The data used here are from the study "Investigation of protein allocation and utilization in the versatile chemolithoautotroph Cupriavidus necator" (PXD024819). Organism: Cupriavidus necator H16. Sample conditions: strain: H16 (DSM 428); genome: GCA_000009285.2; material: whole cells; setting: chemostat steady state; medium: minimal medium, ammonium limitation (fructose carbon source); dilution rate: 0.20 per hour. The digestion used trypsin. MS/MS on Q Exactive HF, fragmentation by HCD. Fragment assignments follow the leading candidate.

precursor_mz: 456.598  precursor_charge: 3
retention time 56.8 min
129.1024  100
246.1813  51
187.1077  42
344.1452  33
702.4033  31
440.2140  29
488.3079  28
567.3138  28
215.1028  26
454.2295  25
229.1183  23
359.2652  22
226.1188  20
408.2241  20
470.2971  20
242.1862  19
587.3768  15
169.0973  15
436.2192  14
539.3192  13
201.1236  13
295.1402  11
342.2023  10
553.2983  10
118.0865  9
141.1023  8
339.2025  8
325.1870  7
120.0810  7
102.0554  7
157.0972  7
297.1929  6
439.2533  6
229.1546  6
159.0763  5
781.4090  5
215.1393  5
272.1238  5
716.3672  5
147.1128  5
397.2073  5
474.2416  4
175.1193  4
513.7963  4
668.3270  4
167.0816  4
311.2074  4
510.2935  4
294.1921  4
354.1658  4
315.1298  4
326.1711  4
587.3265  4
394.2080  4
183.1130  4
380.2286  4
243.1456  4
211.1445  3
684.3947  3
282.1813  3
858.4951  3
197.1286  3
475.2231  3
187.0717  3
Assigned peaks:
118.0865	y1
246.1813	y2
359.2652	y3
488.3079	y4
587.3768	y5
294.1921	y5²⁺
702.4033	y6
858.4951	y8
513.7963	y10²⁺
229.1183	b2
342.2023	b3
439.2533	b4
510.2935	b5
567.3138	b6
781.4090	b8
229.1546	y2-NH3
470.2971	y4-H2O
684.3947	y6-H2O
201.1236	a2
539.3192	a6
226.1188	internal-PAG
272.1238	internal-GVD
282.1813	internal-LPA
325.1870	internal-PAGV
326.1711	internal-DLP
339.2025	internal-LPAG
344.1452	internal-DVE
397.2073	internal-DLPA
440.2140	internal-PAGVD
102.0554	imm(E)
Candidates:
* LDLPAGVDVEIKV | confident
Monoisotopic mass: 1366.7708 Da
Explained intensity: 52%
Backbone bonds with an ion: 11 of 12
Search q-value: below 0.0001
Protein's organism: Cupriavidus necator